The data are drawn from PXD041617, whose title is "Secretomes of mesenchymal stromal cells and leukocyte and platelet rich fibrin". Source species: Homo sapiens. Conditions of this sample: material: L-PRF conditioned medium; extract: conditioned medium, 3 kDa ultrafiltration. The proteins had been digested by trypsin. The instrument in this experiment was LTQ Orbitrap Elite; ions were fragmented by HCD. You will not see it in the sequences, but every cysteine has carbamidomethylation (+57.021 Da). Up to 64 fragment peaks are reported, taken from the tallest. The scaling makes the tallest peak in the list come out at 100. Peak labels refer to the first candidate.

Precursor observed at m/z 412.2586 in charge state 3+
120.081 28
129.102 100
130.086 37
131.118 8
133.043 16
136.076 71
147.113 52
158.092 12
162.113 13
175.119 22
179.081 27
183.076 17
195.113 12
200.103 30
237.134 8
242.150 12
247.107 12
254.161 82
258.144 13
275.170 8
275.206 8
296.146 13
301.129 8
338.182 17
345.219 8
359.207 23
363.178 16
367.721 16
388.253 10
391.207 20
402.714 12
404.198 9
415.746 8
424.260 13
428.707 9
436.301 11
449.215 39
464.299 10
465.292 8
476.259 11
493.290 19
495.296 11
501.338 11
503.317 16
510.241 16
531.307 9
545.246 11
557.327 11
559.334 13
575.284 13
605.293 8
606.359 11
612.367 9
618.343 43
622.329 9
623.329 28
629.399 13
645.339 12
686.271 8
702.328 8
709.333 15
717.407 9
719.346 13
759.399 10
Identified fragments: 147.113 (y1 +K); 275.170 (y2 +Q); 388.253 (y3 +L); 501.338 (y4 +L); 629.399 (y5 +Q); 493.290 (b4); 367.721 (b6++ +IQ); 424.260 (b7++ +L); 129.102 (y1-H2O); 130.086 (y1-NH3); 258.144 (y2-NH3); 612.367 (y5-NH3); 476.259 (b4-NH3); 717.407 (b6-NH3); 359.207 (b6-NH3++); 415.746 (b7-NH3++); 465.292 (a4)
Best match: KVQHIQLLQK [99%]
PTMs: none
Molecular formula: C56H99N17O14
Calculated mass: 1233.7557 Da
Source protein: Fibrinogen alpha chain (FGA, P02671)
Residues: 148-157
Protein's organism: Homo sapiens
Order not fixed by the main ion series: K1-H4